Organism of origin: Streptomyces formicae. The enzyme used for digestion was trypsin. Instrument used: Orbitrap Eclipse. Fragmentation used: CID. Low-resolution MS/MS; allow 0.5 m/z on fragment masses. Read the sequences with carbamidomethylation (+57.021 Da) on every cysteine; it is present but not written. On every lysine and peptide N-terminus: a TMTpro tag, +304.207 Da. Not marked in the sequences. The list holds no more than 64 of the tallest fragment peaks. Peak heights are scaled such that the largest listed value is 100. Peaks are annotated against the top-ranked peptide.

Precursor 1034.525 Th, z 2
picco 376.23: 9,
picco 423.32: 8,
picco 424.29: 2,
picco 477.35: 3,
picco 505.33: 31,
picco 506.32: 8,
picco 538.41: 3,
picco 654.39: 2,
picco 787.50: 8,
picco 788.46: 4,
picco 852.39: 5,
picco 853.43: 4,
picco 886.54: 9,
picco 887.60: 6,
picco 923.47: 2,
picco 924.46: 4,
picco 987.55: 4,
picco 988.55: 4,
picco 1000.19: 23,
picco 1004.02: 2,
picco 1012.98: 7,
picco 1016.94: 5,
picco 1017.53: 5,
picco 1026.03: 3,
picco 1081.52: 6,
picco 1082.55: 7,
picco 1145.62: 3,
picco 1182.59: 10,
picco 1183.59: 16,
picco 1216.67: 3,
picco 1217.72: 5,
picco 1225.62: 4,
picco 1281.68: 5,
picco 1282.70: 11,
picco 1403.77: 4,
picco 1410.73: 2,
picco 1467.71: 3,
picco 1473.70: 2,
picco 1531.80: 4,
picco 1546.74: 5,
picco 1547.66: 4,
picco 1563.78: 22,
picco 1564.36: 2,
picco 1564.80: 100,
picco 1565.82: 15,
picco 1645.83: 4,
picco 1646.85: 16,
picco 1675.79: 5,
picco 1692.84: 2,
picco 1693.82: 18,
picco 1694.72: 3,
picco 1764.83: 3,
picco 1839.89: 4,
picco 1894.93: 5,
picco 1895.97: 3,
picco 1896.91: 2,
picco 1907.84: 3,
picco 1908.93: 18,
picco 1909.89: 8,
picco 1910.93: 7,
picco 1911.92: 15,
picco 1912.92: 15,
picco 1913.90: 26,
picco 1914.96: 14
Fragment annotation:
423.32: y3 +FTR
538.41: y4 +D
852.39: y6 +WQ
923.47: y7 +A
1081.52: y9 +GT
1182.59: y10 +T
1281.68: y11 +V
1563.78: y14 +PGQ
1692.84: y15 +E
376.23: b1 +A
505.33: b2 +E
787.50: b5 +PGQ
886.54: b6 +V
987.55: b7 +T
1145.62: b9 +GT
1216.67: b10 +A
1645.83: b13 +WQD
1546.74: y14-17
1675.79: y15-17
477.35: a2
1764.83: a14
424.29: y3 isotope
506.32: b2 isotope
788.46: b5 isotope
887.60: b6 isotope
1547.66: y14-17 isotope
Match: AEPGQVTGTAWQDFTR (confidence 0.99)
Elemental formula: C85[13C]7H139N23[15N]2O29 | Intensity explained: 31% | Backbone bonds with an ion: 9 of 15 | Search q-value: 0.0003 | Source protein: ABC alpha-glucoside transporter, inner membrane subunit AglF (KY5_3137, A0A291Q9J9) | Position in protein: 222-237 | Organism: Streptomyces formicae | Precursor neutral mass: 2067.035 Da | Residues whose order the peaks leave open: P3-Q5, G8-T9, W11-Q12, F14-R16